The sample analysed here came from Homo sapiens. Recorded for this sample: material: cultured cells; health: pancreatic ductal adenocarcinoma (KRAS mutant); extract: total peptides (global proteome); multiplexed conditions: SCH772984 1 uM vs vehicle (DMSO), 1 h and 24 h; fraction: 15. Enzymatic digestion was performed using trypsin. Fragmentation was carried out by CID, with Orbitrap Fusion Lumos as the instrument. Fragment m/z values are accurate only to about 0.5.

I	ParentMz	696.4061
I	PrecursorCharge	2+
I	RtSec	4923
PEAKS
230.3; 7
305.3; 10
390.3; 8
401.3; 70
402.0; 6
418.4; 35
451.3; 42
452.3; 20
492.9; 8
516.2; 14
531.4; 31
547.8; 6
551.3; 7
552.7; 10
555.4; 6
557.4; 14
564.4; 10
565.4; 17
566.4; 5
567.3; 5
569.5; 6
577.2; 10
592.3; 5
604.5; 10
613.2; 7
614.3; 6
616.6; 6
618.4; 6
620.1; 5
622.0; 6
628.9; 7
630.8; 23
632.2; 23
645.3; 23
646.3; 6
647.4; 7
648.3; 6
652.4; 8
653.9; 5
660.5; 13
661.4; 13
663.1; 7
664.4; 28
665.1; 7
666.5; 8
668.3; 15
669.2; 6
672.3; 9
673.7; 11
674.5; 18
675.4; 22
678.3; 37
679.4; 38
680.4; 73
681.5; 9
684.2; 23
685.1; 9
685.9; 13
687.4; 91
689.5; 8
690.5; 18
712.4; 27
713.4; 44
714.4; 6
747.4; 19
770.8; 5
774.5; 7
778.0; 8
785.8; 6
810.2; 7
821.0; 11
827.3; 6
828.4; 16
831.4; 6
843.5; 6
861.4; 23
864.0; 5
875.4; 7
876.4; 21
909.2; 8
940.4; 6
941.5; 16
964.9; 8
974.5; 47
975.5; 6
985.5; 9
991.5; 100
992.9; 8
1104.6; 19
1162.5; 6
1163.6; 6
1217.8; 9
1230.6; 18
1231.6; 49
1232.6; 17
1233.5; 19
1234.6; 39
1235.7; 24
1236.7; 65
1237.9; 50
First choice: [TMTpro]-LISEEDLLR (99%)
Monoisotopic mass: 1390.7992 Da
Error: -1.1 ppm
Intensity explained: 31%
Cleavages seen: 8 of 8
Protein match: Myc proto-oncogene protein (MYC, P01106)
Order taken from the database: none
Peak assignments:
390.3: a1
401.3: y3
418.4: b1
516.2: y4
531.4: b2
618.4: b3
645.3: y5
646.3: y5 M+1
687.4: precursor-H2O²⁺
747.4: b4
774.5: y6
843.5: y7-H2O
861.4: y7
876.4: b5
974.5: y8
975.5: y8 M+1
991.5: b6
1104.6: b7
1217.8: b8